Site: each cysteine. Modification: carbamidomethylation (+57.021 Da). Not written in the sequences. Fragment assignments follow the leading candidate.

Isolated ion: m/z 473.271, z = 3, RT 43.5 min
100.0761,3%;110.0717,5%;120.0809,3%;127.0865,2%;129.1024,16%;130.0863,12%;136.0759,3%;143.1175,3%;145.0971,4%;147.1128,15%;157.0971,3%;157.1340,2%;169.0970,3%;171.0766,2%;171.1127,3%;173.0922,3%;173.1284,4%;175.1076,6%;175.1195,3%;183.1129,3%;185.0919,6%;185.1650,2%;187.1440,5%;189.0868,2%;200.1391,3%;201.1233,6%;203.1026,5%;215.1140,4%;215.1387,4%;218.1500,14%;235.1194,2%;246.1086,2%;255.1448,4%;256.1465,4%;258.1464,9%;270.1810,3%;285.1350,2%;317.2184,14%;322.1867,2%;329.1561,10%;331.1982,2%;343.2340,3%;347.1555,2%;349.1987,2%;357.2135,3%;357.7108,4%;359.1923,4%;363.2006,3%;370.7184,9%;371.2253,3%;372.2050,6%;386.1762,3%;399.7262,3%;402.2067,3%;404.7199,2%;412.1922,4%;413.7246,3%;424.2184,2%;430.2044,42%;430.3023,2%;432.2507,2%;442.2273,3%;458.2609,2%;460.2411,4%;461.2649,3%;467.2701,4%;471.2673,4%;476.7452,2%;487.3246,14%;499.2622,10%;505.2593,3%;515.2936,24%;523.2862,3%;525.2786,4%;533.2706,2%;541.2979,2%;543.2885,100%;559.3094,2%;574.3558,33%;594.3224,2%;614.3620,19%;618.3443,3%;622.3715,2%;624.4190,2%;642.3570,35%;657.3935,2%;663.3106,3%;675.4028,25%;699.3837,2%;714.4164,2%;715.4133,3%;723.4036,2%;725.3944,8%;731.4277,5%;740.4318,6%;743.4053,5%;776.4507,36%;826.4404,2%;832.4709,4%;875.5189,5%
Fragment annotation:
y1 147.11
y2 218.15
y3 317.22
y4 430.30
y5 487.32
y6 574.36
y7 675.40
y8 776.45
y9 875.52
b3 329.16
b4 430.20
b5 543.29
b6 642.36
b7 743.41
b7++ 372.21
y1-H2O 129.10
y1-NH3 130.09
y2-H2O 200.14
y2-NH3 201.12
y7-H2O 657.39
b4-H2O 412.19
b5-H2O 525.28
b7-H2O 725.39
b7-H2O++ 363.20
b8-H2O 826.44
b8-H2O++ 413.72
a4 402.21
a5 515.29
a6 614.36
a7 715.41
prec-H2O+++ 467.27
internal GI-CO 143.12
internal TS-H2O 171.08
internal GI 171.11
internal TT-CO 175.11
internal TT-H2O 185.09
internal TL-CO 187.14
internal TS 189.09
internal TT 203.10
internal TL 215.14
internal TSG 246.11
internal SGI 258.15
internal GIV 270.18
internal TTSG 347.16
internal SGIV 357.21
internal TSGI 359.19
Rank 1: RGDTLVTTSGIVAK, very strong, 99%
Modified residues: none
Molecular formula: C60H108N18O21
Monoisotopic mass: 1416.7936 Da
Explained intensity: 76%
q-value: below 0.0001
Order not shown by the fragments: R1-D3

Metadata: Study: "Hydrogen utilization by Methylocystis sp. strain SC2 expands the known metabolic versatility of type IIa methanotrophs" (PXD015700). Biological source: Methylocystis hydrogenophila. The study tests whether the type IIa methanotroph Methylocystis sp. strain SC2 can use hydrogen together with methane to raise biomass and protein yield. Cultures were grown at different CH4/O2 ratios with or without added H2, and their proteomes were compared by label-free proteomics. Sample details: strain: SC2; material: cells. The proteins were cleaved with trypsin. Data acquired on Q Exactive.